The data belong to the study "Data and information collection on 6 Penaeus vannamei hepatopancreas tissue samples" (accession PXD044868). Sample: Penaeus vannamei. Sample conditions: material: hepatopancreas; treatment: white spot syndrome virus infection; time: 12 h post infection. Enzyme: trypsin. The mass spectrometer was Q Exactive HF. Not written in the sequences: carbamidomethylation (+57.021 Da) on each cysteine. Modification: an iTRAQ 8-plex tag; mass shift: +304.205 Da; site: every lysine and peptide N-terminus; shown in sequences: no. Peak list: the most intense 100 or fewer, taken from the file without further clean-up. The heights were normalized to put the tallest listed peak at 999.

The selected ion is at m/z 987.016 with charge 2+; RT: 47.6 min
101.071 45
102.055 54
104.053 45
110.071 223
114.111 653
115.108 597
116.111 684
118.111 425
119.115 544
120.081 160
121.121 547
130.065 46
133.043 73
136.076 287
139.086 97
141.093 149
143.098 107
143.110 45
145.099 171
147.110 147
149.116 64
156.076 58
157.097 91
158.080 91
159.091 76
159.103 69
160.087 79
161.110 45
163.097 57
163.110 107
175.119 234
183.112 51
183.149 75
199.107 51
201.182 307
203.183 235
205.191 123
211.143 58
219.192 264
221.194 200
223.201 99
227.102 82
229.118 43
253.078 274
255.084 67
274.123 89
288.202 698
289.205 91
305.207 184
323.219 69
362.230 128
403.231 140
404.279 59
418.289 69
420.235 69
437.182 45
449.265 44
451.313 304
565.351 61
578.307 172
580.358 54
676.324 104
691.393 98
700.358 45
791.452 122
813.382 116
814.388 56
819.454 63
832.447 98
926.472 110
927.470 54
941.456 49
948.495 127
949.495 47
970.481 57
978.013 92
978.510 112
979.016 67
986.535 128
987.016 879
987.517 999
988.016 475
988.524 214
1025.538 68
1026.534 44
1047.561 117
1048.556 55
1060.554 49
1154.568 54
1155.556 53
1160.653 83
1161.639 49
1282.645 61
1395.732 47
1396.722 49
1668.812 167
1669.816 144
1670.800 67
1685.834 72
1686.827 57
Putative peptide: GSEIQEVLHSADDLR
How sure: 0.99
Modifications: only the fixed ones
Monoisotopic mass: 1972.0168 Da
Share of listed intensity explained: 64%
Bonds covered: 12 of 14
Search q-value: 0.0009
Protein: 26S proteasome non-ATPase regulatory subunit 6 (C7M84_014362, A0A423STL8)
Residues: 243-257
Organism: Penaeus vannamei
Observed mass: 1972.017 Da
Residues whose order the peaks leave open: S10-D12
Peak assignments:
101.071  imm Q
102.055  imm E
110.071  imm H
114.111  reporter ion
115.108  reporter ion
116.111  reporter ion
118.111  reporter ion
119.115  reporter ion
121.121  reporter ion
175.119  y1
288.202  y2
289.205  y2 iso1
362.230  b1
403.231  y3
449.265  b2
578.307  b3
676.324  y6
691.393  b4
791.452  a5
813.382  y7
814.388  y7 iso1
819.454  b5
926.472  y8
927.470  y8 iso1
948.495  b6
949.495  b6 iso1
978.013  prec-H2O^2
978.510  prec-H2O^2 iso1
979.016  prec-H2O^2 iso2
987.016  prec^2
987.517  prec^2 iso1
988.016  prec^2 iso2
988.524  prec^2 iso3
1025.538  y9
1026.534  y9 iso1
1047.561  b7
1048.556  b7 iso1
1154.568  y10
1160.653  b8
1282.645  y11
1395.732  y12
1668.812  b13-NH3
1669.816  b13-NH3 iso1
1685.834  b13
1686.827  b13 iso1